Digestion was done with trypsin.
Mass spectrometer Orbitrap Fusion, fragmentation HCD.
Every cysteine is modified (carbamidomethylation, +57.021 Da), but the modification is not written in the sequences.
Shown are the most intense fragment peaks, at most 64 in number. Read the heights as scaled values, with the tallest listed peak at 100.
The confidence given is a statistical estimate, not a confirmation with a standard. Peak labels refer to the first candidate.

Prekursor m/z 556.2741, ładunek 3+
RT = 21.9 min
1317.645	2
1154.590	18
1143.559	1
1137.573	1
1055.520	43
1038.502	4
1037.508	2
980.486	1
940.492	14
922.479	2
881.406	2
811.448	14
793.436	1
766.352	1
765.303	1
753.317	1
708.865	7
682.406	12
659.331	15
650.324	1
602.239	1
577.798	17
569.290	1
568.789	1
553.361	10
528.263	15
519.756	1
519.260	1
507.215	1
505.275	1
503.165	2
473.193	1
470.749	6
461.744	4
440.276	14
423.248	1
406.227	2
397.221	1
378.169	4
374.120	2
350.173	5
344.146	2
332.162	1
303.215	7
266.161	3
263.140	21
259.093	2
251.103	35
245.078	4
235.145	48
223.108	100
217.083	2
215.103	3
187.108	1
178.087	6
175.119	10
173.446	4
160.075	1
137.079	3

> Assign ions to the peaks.
| m/z | ion |
|---|---|
| 175.119 | y1 +R |
| 303.215 | y2 +K |
| 440.276 | y3 +H |
| 553.361 | y4 +I |
| 682.406 | y5 +E |
| 811.448 | y6 +E |
| 406.227 | y6++ |
| 940.492 | y7 +E |
| 470.749 | y7++ |
| 1055.520 | y8 +D |
| 528.263 | y8++ |
| 1154.590 | y9 +V |
| 577.798 | y9++ |
| 1317.645 | y10 +Y |
| 659.331 | y10++ |
| 708.865 | y11++ +V |
| 251.103 | b2 +SY |
| 350.173 | b3 +V |
| 423.248 | y3-NH3 |
| 793.436 | y6-H2O |
| 397.221 | y6-H2O++ |
| 922.479 | y7-H2O |
| 461.744 | y7-H2O++ |
| 1037.508 | y8-H2O |
| 1038.502 | y8-NH3 |
| 519.260 | y8-H2O++ |
| 568.789 | y9-H2O++ |
| 569.290 | y9-NH3++ |
| 650.324 | y10-H2O++ |
| 332.162 | b3-H2O |
| 223.108 | a2 |
| 187.108 | VD-CO internal |
| 215.103 | VD internal |
| 217.083 | DE-CO internal |
| 235.145 | YV-CO internal |
| 245.078 | DE internal |
| 259.093 | EE internal |
| 263.140 | YV internal |
| 266.161 | HK internal |
| 344.146 | VDE internal |
| 374.120 | DEE internal |
| 378.169 | YVD internal |
| 473.193 | VDEE internal |
| 503.165 | DEEE internal |
| 507.215 | YVDE internal |

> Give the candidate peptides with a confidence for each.
SYVYVDEEEIHKR
Confidence: high, 99%

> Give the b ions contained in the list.
b2 and b3.

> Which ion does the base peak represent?
The m/z 223.108 peak is a2, meaning the first 2 residues (SY), charge 1+, minus CO.

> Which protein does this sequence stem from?
C4-dicarboxylate anaerobic carrier (HMPREF0397_1069, D5RCY4), residues 271 to 283.